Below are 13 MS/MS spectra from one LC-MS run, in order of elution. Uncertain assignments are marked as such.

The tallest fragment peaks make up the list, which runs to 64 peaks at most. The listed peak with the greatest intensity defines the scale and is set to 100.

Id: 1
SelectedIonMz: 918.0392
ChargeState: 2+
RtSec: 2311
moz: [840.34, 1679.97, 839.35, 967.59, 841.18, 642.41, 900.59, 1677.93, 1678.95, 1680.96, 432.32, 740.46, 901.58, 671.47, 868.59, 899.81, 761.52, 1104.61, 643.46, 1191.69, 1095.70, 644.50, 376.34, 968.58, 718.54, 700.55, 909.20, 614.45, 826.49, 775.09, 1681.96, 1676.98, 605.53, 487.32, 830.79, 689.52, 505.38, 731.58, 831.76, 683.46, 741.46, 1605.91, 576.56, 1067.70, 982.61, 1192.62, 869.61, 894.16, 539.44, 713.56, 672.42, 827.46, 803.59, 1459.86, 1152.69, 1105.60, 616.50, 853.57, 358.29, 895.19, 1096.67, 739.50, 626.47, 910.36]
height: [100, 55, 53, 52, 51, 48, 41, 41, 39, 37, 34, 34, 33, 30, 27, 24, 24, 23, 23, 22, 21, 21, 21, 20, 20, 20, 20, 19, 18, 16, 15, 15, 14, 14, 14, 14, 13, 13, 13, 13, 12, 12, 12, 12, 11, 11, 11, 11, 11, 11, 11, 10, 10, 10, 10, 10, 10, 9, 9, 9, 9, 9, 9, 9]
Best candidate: (tmt)-GK(tmt)SHGGLGGSYK(tmt) (99%)
Mass error: -1.7 ppm
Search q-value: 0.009
Observed mass: 1834.064 Da
Peak annotations:
y8	967.59
y5	740.46
b4	868.59
y9	1104.61
y10	1191.69
b7	1095.70
b2	644.50
y1	376.34
y8 13C	968.58
precursor-H2O^2	909.20
y11^2	775.09
b9^2	605.53
b3	731.58
y4	683.46
y5 13C	741.46
a7	1067.70
b6	982.61
y10 13C	1192.62
b4 13C	869.61
y2	539.44
b3-H2O	713.56
b11	1459.86
b8	1152.69
y9 13C	1105.60
a2	616.50
y6	853.57
y1-H2O	358.29
b7 13C	1096.67
b2-H2O or y3	626.47

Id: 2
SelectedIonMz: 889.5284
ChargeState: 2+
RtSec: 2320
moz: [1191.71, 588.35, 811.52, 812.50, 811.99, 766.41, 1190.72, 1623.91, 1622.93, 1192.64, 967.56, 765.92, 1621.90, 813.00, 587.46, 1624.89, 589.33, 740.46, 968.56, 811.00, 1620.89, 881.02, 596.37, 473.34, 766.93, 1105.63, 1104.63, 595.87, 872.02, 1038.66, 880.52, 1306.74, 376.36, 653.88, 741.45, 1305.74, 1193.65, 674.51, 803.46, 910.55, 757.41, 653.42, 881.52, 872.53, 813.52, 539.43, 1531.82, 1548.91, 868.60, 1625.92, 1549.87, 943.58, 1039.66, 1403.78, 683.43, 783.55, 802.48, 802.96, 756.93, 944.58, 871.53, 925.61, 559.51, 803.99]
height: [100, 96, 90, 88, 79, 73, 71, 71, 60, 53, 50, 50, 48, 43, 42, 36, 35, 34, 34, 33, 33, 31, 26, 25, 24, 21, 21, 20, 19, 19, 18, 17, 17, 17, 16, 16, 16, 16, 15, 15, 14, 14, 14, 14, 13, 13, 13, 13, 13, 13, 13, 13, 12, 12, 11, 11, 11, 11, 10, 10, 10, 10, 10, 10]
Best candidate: (tmt)-K(tmt)SHGGLGGSYK(tmt) (99%)
Mass error: -1.8 ppm
Observed mass: 1777.042 Da
Peak annotations:
y10	1191.71
b3	811.52
y10 13C	1192.64
y8	967.56
b1	587.46
y5	740.46
y8 13C	968.56
precursor-H2O^2	881.02
y10^2	596.37
y9	1104.63
b6	1038.66
y1	376.36
y5 13C	741.45
b2	674.51
y7	910.55
y2	539.43
b4	868.60
b6 13C	1039.66
y4	683.43
a3	783.55
b5	925.61
a1	559.51

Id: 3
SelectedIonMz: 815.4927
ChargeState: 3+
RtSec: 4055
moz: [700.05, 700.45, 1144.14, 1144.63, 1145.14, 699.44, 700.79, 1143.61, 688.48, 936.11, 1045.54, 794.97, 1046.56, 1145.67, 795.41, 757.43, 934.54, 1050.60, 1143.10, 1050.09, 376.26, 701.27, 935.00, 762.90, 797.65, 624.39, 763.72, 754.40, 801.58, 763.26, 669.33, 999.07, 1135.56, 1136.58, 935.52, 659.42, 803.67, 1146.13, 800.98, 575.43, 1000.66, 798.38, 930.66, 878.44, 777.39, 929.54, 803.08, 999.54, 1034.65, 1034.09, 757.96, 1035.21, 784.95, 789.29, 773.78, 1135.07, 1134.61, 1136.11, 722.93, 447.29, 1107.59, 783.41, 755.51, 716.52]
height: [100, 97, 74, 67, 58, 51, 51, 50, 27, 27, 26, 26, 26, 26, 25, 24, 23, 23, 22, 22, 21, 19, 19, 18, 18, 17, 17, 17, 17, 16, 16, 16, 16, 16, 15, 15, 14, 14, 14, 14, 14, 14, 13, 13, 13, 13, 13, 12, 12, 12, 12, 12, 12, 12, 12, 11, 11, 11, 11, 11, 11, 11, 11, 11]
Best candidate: (tmt)-DVEK(tmt)N(deam)RLQAGALLQAK(tmt) isolated at M+2 (90%)
Observed mass: 2443.456 Da (M+2 peak)
Peak annotations:
y15^3	700.45
y11^2	699.44
y4	688.48
b5	1045.54
b9^2 or y12^2	757.43
b13^2	934.54
y1	376.26
y5	801.58
y3	575.43
y8	1000.66
b4	930.66
y7	929.54
b15^2	1034.09
y2	447.29

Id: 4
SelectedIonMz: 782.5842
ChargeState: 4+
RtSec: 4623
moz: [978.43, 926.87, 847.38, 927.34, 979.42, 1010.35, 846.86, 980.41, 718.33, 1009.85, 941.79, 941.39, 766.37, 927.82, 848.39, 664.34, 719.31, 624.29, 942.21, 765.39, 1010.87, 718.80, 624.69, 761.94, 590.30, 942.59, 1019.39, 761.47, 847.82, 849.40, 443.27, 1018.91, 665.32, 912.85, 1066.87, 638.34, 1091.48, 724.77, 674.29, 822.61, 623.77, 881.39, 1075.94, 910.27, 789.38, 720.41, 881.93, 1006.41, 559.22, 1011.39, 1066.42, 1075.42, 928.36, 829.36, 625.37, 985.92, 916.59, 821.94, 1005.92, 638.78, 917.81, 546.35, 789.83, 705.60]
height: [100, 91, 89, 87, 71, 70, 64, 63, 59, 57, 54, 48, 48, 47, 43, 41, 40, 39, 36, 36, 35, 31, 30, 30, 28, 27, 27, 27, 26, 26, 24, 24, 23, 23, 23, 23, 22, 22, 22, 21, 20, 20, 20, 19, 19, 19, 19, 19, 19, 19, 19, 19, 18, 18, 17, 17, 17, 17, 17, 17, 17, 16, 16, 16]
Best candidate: (tmt)-GDFN(deam)GQMHETTEDC(cam)PSIMEQFHMR (85%) / (tmt)-GDFNGQ(deam)MHETTEDC(cam)PSIMEQFHMR (5%)
The peaks do not settle the modification site.
Mass error: -2.1 ppm
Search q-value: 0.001
Observed mass: 3126.308 Da
Peak annotations for the leading candidate:
y7	978.43
b14^2	926.87
y6	847.38
y7 13C	979.42
b13^2	846.86
y5	718.33
y15^2	941.39
b4	664.34
y4	590.30
b16^2	1019.39
y3	443.27
y10^2	638.34
y8	1091.48
b10^2	674.29
b9^2	623.77
b17^2	1075.94
b12^2	789.38
y16^2	1006.41
b8^2	559.22
y6-H2O	829.36
y8^2	546.35

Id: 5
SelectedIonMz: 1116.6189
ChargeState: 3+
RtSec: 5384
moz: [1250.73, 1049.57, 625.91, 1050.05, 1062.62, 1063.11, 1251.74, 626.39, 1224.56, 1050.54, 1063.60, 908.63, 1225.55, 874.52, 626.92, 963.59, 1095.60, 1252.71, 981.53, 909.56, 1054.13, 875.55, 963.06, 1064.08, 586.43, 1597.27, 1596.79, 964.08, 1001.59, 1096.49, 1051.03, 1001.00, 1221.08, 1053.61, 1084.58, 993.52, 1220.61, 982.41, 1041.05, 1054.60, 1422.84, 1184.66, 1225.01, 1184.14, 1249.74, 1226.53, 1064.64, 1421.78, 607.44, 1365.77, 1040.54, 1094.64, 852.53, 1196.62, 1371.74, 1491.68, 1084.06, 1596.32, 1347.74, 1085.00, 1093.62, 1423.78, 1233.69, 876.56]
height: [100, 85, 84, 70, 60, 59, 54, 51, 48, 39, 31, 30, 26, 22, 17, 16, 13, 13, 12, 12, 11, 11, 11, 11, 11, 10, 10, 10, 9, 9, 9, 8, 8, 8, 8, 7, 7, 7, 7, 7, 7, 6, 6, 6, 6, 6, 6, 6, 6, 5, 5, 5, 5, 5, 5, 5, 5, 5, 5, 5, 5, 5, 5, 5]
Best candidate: (tmt)-TLYSSAENEPPVPLVRN(deam)WRPPQPIK(tmt) (90%)
Mass error: -2.8 ppm
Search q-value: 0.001
Observed mass: 3346.835 Da
Peak annotations:
y8	1250.73
b17^2	1049.57
y8^2	625.91
y16^2	1062.62
y8 13C	1251.74
b9	1224.56
y6	908.63
b8	1095.60
b7	981.53
y6 13C	909.56
y3	586.43
b13-H2O	1596.79
b8 13C	1096.49
b19^2	1221.08
b7 13C	982.41
y18^2	1184.66
b3	607.44
y9	1365.77
b17-H2O^2	1040.54
b6	852.53
a9	1196.62
y22^2	1371.74
y9-H2O	1347.74
y8-NH3	1233.69

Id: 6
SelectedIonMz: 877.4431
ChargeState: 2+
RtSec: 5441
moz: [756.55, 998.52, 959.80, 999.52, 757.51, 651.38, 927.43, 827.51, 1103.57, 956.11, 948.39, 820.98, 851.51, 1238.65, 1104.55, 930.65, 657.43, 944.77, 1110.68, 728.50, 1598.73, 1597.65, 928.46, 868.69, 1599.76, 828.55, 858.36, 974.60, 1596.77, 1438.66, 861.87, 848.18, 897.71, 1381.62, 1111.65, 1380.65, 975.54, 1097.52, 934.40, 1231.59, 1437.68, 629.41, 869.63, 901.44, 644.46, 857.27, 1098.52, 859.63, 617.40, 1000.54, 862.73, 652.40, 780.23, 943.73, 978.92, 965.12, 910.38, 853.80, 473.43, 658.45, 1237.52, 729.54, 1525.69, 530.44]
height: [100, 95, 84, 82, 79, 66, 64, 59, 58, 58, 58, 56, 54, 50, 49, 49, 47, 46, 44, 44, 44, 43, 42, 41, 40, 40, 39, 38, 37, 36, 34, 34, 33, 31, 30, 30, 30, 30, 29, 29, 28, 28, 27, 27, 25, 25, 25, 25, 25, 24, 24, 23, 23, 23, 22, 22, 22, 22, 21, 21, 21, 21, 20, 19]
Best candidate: (tmt)-SGPWVAFEQSNFR (99%)
Mass error: -4.0 ppm
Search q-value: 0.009
Observed mass: 1752.872 Da
Peak annotations:
b5	756.55
y8	998.52
y5	651.38
y7	927.43
b6	827.51
b8	1103.57
b8 13C	1104.55
b4	657.43
a5	728.50
y7 13C	928.46
precursor-H2O^2	868.69
b6 13C	828.55
b7	974.60
y11 13C	1381.62
y11	1380.65
y9	1097.52
b9	1231.59
y12	1437.68
a4	629.41
y9 13C	1098.52
y5 13C	652.40
y7-NH3	910.38
b4 13C	658.45

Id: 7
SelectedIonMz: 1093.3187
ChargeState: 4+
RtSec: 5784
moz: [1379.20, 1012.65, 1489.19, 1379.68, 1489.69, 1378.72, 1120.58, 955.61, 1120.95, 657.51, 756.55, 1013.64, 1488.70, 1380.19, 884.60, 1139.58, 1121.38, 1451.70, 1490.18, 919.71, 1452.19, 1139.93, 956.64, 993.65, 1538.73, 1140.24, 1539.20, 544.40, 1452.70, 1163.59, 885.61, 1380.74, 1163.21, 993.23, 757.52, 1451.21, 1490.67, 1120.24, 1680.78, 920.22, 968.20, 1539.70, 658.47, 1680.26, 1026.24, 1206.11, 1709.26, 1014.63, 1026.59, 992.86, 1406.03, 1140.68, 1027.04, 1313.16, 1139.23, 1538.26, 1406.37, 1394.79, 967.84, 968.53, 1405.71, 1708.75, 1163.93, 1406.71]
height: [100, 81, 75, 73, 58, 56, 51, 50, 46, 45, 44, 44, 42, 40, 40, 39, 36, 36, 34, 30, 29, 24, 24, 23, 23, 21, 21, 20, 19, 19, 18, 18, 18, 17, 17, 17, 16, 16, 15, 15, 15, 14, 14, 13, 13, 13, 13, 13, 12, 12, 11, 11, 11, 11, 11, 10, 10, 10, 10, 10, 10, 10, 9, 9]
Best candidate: (tmt)-AGSVLVQAGPWVGYEQANC(cam)K(tmt)GEQFVFEK(tmt)GE(-h2o)YPR (15%) / (tmt)-AGSVLVQAGPWVGYEQANC(cam)K(tmt)GEQFVFE(-h2o)K(tmt)GEYPR (15%)
The peaks do not settle the modification site.
Observed mass: 4369.246 Da
Peak annotations for the leading candidate:
b9	1012.65
y21^2	1489.19
y19^2	1378.72
y24^3	1120.58
b8	955.61
b5	657.51
b6	756.55
b9 13C	1013.64
b7	884.60
y25^3	1139.58
y19^3	919.71
b8 13C	956.64
y22^2	1538.73
b4	544.40
b7 13C	885.61
y26^3	1163.21
b6 13C	757.52
b5 13C	658.47
y24^2	1680.26
y22^3	1026.24
b12	1394.79
y25^2	1708.75

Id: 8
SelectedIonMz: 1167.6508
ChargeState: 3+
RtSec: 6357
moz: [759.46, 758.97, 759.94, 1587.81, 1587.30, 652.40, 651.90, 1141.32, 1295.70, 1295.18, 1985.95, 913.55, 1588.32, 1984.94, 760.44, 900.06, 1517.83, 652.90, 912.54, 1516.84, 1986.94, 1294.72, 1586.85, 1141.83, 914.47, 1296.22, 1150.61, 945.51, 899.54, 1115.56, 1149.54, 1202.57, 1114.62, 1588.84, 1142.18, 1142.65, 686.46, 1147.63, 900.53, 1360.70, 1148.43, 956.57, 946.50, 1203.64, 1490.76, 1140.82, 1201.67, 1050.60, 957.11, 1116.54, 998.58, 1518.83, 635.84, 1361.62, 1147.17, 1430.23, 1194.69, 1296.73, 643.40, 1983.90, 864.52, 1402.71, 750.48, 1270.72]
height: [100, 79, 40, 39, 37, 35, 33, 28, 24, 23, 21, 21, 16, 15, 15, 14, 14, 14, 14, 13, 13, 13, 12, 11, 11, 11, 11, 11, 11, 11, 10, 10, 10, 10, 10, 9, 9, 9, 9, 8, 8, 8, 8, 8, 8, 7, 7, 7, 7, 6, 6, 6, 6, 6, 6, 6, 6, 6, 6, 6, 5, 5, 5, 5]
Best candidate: none found
Observed mass: 3499.931 Da

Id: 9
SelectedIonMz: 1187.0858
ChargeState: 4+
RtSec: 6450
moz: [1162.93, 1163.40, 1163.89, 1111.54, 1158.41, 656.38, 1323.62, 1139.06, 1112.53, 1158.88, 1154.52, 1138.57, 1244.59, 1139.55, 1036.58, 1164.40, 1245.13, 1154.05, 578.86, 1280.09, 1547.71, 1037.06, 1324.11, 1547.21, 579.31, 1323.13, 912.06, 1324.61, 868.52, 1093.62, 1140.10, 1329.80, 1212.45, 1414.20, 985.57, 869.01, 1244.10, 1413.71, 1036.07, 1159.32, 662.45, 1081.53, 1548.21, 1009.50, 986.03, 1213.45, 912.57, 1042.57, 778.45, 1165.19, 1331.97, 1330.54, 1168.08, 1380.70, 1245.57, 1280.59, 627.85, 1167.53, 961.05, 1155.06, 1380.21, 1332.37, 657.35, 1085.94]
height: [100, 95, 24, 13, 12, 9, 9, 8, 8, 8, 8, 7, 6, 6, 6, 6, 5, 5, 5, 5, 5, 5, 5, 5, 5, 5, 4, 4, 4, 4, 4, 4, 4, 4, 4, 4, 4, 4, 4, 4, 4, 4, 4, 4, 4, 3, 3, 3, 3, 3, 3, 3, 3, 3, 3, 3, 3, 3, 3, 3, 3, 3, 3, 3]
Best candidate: (tmt)-YRLPS(ph)NVDQSALSC(cam)SLSADGMLTFSGPK(tmt)IPSGVDAGHSER (55%) / (tmt)-Y(ph)RLPSNVDQSALSC(cam)SLSADGMLTFSGPK(tmt)IPSGVDAGHSER (10%) / (tmt)-YRLPSNVDQS(ph)ALSC(cam)SLSADGMLTFSGPK(tmt)IPSGVDAGHSER (5%)
The peaks do not settle the modification site.
Observed mass: 4744.314 Da
Peak annotations for the leading candidate:
precursor-H3PO4^4	1162.93
y11	1111.54
y20^2	1158.41
y6	656.38
y24^2	1323.62
b19-H3PO4^2	1139.06
y11 13C	1112.53
b8-H3PO4^2	578.86
y22^2	1244.10
b3	662.45
b12-H3PO4^2	778.45
y6 13C	657.35

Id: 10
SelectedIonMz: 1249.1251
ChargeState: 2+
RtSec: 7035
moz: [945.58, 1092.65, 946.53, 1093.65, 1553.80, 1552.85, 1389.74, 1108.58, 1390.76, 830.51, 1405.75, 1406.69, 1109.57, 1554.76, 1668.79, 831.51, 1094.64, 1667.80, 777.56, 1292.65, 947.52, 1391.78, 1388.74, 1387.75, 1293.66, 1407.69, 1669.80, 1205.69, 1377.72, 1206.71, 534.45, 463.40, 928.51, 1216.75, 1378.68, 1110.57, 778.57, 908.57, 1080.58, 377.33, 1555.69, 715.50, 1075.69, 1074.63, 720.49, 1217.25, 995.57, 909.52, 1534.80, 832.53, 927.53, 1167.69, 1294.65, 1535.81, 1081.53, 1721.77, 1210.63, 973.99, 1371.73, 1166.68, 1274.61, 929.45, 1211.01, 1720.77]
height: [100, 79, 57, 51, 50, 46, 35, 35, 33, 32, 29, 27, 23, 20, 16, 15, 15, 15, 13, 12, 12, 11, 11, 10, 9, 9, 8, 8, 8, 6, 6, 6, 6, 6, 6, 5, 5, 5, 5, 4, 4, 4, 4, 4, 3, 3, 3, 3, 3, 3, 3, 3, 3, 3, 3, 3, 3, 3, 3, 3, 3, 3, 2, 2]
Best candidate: (tmt)-FE(-h2o)LNDDYPSLPSMGWASK(tmt) (75%) / (tmt)-FELND(-h2o)DYPSLPSMGWASK(tmt) (10%)
The peaks do not settle the modification site.
Observed mass: 2496.236 Da
Peak annotations for the leading candidate:
b6	945.58
y8	1092.65
b6 13C	946.53
y8 13C	1093.65
y12 13C	1553.80
y12	1552.85
y11	1389.74
b7	1108.58
y11 13C	1390.76
b5	830.51
b10	1405.75
b10 13C	1406.69
b7 13C	1109.57
y13 13C	1668.79
b5 13C	831.51
y13	1667.80
y5	777.56
b9 or y10	1292.65
b10-NH3	1388.74
b10-H2O	1387.75
a10	1377.72
y3	534.45
y2	463.40
b6-NH3	928.51
y5 13C	778.57
y6	908.57
a7	1080.58
b1	377.33
b4	715.50
y8-NH3	1075.69
y8-H2O	1074.63
y4	720.49
y7	995.57
y6 13C	909.52
y12-H2O	1534.80
b6-H2O	927.53
b13 13C	1721.77
y11-H2O	1371.73
b9-H2O	1274.61
b6-NH3 13C	929.45
b13	1720.77

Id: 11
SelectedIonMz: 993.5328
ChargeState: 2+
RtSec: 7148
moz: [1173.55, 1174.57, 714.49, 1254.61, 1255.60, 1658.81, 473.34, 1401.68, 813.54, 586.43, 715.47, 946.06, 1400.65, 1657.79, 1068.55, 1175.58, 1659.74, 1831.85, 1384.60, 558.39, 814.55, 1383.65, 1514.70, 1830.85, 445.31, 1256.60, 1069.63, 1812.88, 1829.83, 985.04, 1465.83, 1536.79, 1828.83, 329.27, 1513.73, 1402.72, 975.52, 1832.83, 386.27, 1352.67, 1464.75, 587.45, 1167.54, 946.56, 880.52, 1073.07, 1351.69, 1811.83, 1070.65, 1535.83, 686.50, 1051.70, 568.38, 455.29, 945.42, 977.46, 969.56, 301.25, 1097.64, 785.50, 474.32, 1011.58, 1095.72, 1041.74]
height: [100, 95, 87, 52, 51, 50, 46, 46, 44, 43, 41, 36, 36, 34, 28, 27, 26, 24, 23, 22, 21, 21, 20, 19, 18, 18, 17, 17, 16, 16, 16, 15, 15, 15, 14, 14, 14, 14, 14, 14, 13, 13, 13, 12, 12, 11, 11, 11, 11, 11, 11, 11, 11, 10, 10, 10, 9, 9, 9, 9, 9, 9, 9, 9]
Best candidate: (tmt)-VGSIQVE(-h2o)SGPWLAFER (60%) / (tmt)-VGSIQVES(-h2o)GPWLAFER (30%)
The peaks do not settle the modification site.
Observed mass: 1985.051 Da
Peak annotations for the leading candidate:
y10	1173.55
b5	714.49
b3	473.34
b6	813.54
b4	586.43
b5 13C	715.47
y12	1400.65
y15	1657.79
b9	1068.55
a4	558.39
b6 13C	814.55
y12-NH3	1383.65
a3	445.31
b9 13C	1069.63
b1	329.27
y13	1513.73
y8	975.52
b2	386.27
b12	1464.75
b11	1351.69
b15	1811.83
b13	1535.83
a5	686.50
b4-H2O	568.38
b3-H2O	455.29
a1	301.25
a6	785.50
b3 13C	474.32
b8	1011.58

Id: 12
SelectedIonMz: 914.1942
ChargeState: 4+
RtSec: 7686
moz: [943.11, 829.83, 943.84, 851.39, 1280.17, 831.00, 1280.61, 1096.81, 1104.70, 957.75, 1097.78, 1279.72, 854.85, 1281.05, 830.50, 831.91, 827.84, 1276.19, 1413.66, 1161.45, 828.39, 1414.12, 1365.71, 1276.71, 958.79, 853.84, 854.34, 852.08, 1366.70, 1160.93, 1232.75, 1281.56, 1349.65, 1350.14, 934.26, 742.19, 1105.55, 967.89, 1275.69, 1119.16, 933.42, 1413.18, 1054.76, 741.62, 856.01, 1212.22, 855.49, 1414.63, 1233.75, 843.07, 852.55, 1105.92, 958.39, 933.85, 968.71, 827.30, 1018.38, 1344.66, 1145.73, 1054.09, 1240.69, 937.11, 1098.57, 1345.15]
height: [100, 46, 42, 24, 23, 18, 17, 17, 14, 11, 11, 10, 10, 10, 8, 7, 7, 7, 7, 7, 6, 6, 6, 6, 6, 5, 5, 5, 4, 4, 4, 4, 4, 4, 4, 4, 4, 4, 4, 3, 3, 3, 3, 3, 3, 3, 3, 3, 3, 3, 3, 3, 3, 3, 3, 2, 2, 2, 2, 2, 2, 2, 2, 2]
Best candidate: not identified
Observed mass: 3652.748 Da

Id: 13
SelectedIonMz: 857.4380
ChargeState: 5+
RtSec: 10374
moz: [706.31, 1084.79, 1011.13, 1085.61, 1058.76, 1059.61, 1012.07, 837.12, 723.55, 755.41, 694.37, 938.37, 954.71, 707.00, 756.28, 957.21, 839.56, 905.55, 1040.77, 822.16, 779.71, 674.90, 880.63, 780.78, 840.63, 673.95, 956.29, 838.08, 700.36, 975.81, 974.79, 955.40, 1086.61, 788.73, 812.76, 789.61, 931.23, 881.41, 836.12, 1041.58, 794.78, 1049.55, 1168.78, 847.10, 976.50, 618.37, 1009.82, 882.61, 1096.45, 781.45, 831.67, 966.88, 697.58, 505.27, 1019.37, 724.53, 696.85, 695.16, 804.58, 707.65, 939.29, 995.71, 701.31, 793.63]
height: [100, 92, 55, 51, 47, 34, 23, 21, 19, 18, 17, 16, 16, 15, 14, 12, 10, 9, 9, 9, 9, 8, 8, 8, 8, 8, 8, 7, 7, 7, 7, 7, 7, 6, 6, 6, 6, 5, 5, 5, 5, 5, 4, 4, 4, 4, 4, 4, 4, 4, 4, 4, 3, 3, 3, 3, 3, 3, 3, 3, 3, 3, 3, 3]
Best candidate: (tmt)-LFDQFFGEHLLESDLFPASTSLS(ph)PFYLRPPSFLR (25%) / (tmt)-LFDQFFGEHLLESDLFPASTSLSPFY(ph)LRPPSFLR (20%)
The peaks do not settle the modification site.
Observed mass: 4282.154 Da
Peak annotations for the leading candidate:
y18^3	706.31
b16^2 or b7	1084.79
b15^2	1011.13
y18^2	1058.76
y13^2	837.12
y19^3	755.41
b14^2	954.71
y14^2 or b5	880.63
b18^2	1168.78

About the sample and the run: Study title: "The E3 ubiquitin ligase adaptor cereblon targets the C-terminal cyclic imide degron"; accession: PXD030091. The study's record names Homo sapiens and Bos taurus. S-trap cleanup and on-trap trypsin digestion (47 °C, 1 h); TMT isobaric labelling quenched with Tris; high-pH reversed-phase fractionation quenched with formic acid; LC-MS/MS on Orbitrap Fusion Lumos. Sample details: material: eye lens; extract: tryptic peptides, high-pH reversed-phase fraction; fraction: 4. Proteins were cut into peptides with trypsin. Instrument: Orbitrap Fusion Lumos, CID. Fragments were measured at unit resolution, so match them within 0.5 m/z.